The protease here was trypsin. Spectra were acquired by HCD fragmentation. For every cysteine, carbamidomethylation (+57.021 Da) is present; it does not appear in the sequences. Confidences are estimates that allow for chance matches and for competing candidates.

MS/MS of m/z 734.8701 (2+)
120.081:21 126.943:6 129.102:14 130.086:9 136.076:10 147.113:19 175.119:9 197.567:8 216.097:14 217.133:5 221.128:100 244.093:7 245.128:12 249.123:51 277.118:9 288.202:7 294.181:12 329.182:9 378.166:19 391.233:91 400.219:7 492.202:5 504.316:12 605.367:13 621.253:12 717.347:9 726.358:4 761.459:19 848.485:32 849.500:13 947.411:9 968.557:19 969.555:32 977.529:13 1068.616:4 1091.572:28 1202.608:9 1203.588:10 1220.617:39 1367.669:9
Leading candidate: unidentified
Neutral mass: 1467.726 Da